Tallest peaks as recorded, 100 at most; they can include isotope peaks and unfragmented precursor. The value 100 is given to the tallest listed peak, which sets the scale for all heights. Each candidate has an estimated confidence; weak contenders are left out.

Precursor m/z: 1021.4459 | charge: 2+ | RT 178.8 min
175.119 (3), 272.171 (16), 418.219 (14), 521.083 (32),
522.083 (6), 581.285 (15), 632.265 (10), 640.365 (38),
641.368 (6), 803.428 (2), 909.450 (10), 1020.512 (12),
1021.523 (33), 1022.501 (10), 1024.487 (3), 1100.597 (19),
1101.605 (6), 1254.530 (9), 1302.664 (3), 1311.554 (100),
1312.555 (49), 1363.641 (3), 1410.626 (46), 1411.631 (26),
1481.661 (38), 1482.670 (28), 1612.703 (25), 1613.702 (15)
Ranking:
#1 DGGSLMAVGDDDQSIYGWR 70%
#2 GGDSLMAVGDDDQSIYGWR 15%
Another sequence also explains some of the peaks.
Precursor neutral mass: 2040.877 Da
Annotated peaks under the best match:
175.119: y1
418.219: y3
581.285: y4
909.450: y7
1024.487: y8
1254.530: y10
1311.554: y11
1410.626: y12
1481.661: y13
1612.703: y14
632.265: b7
1312.555: y11 isotope
1411.631: y12 isotope
1482.670: y13 isotope
1613.702: y14 isotope

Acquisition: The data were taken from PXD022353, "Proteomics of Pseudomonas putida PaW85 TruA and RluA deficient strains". The biological material was derived from Pseudomonas putida KT2440. The sample: strain: PaW85 (KT2440 isogenic); material: whole cells; genotype: truA deletion; medium: M9 glucose + casamino acids; time: mid-log phase. Enzyme used for proteolysis: trypsin. What were the spectra measured on? LTQ Orbitrap XL.